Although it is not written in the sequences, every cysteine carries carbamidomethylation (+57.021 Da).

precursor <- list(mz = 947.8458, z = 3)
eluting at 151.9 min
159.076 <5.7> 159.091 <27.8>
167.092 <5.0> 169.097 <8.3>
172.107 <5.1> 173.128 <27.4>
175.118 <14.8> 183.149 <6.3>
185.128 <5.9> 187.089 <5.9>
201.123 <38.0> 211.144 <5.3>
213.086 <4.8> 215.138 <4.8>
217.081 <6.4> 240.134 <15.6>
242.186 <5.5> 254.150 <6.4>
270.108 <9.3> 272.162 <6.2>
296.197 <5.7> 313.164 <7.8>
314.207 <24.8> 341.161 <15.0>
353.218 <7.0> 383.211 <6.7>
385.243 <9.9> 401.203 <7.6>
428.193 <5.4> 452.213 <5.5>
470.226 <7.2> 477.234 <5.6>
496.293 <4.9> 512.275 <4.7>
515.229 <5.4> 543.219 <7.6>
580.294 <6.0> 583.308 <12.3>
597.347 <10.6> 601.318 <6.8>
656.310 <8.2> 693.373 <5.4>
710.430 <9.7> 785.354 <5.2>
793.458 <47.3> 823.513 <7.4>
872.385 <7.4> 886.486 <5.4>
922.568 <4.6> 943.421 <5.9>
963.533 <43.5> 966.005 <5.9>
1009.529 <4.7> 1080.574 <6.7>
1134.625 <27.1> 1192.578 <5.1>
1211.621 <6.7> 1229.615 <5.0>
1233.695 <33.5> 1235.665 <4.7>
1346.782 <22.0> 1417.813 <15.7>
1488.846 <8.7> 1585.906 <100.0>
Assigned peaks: y15 = 1585.906, y15(2+) = 793.458, y18(2+) = 963.533, b2 = 201.123, y11 = 1233.695, imm(W) = 159.091, a2 = 173.128, y10 = 1134.625, b3 = 314.207, y12 = 1346.782, y13 = 1417.813, int. PAA = 240.134, int. PGW = 341.161, y1 = 175.118, b6-18 = 583.308, y5 = 597.347, b4 = 385.243, y6 = 710.430, int. DPG = 270.108, y14 = 1488.846, int. PA = 169.097, int. IASE = 401.203, y7 = 823.513, int. PAAL = 353.218, b6 = 601.318, y3 = 383.211, int. IAS-18 = 254.150, int. SE = 217.081, int. IAS = 272.162, int. IA = 185.128, int. AS = 159.076, b3-18 = 296.197, y16(2+) = 886.486, y4 = 496.293, int. LT = 215.138, int. DP = 213.086
Shortlist:
1. SIIASELSDPGWPAALVN[-17.0265]DVLLTLHAR	leaning

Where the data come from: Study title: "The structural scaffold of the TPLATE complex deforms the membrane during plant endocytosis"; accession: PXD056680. Taxon: Arabidopsis thaliana. The protein sample was treated with trypsin for digestion.